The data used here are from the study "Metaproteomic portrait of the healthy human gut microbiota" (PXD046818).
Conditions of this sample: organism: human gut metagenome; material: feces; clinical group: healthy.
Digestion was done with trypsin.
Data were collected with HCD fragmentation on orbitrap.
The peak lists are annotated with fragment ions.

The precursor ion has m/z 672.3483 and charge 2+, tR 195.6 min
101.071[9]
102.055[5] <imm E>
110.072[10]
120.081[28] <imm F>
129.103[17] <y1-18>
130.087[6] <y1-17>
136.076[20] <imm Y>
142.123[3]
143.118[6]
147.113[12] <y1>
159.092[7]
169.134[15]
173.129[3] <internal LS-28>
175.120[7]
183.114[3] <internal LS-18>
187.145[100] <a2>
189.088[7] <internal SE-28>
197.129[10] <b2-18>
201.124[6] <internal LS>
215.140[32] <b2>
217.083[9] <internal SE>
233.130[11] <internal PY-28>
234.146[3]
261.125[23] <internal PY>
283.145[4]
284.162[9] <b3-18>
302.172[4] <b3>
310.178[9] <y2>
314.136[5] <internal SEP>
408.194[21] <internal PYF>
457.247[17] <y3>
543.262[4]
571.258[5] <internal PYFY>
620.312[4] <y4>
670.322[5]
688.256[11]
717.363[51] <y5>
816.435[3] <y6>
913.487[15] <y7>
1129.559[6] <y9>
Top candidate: TLSEPVPYFYK - 99%
Modifications: none
Elemental formula: C66H94N12O18
Precursor error: +0.8 ppm
Intensity explained: 84%
Termini: one end was not made by the enzyme
Stretches of unproven order: T1-L2